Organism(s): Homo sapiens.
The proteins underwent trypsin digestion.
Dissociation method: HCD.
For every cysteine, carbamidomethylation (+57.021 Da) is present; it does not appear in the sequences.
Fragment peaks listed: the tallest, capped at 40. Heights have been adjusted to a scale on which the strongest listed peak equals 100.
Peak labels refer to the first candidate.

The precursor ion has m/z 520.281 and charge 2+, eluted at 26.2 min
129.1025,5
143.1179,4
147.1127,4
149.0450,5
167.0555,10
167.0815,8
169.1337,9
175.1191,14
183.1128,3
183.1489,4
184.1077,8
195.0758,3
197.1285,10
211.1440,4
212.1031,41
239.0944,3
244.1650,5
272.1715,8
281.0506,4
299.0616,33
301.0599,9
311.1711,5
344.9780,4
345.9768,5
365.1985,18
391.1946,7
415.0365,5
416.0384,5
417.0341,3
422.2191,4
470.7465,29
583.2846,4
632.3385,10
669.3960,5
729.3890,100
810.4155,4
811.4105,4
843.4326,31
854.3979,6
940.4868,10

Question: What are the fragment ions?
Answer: y1+ at 175.1191, y3+ at 391.1946, y5+ at 632.3385, y6+ at 729.3890, y6++ at 365.1985, y7+ at 843.4326, y7++ at 422.2191, y8+ at 940.4868, y8++ at 470.7465, b2+ at 197.1285, b3+ at 311.1711, a2+ at 169.1337, int(PL-CO) at 183.1489, int(PN-CO) at 184.1077, int(PL) at 211.1440, int(PN) at 212.1031

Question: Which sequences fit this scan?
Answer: VPNPLQTDR
ID confidence: 0.99

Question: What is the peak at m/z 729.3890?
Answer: The peak at m/z 729.3890 is assigned to y6+, which represents the last 6 residues (PLQTDR), charge 1+.

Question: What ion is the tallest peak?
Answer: The peak at m/z 729.3890 is assigned to y6+, which represents the last 6 residues (PLQTDR), charge 1+.

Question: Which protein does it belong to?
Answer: Thrombospondin-3 (THBS3, P49746), residues 581 to 589.

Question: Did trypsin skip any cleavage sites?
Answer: No site was missed.